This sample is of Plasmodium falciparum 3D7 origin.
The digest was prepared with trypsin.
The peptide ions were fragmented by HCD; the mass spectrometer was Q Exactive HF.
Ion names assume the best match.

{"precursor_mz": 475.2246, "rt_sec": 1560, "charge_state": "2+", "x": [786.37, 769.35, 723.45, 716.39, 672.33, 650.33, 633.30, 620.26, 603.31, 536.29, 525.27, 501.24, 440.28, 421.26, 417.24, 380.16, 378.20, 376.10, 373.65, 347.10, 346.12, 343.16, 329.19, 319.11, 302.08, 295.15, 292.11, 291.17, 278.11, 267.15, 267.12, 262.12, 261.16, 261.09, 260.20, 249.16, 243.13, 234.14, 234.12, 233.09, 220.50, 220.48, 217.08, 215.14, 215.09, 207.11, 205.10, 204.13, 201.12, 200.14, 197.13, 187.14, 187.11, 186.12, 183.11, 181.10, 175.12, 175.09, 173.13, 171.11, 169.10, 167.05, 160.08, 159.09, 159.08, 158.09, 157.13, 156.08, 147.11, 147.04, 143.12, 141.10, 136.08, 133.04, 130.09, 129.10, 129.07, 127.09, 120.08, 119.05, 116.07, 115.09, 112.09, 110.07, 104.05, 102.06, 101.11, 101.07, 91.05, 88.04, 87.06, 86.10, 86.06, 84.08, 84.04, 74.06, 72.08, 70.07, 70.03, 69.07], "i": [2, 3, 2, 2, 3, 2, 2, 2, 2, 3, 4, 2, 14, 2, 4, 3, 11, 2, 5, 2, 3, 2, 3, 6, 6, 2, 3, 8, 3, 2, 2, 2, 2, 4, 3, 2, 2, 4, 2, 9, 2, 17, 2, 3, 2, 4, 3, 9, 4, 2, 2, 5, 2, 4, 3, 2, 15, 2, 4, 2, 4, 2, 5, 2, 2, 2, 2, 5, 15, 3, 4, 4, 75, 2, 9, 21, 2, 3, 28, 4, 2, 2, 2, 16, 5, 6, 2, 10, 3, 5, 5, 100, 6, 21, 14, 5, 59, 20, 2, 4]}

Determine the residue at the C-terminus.
K, that is, lysine.

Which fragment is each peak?
y1: 147.11
y2: 204.13
y3: 291.17
y4: 378.20
y5: 525.27
y6: 672.33
b2: 278.11
y1-H2O: 129.10
y1-NH3: 130.09
y2-H2O: 186.12
y2-NH3: 187.11
y7-NH3: 769.35
b2-NH3: 261.09
imm K-NH3: 84.08
imm N: 87.06
imm K: 101.11
imm F: 120.08
imm Y: 136.08

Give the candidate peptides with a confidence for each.
YNFFSSGK (0.99)

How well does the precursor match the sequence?
theoretical_mz=475.2243; error=+0.5 ppm.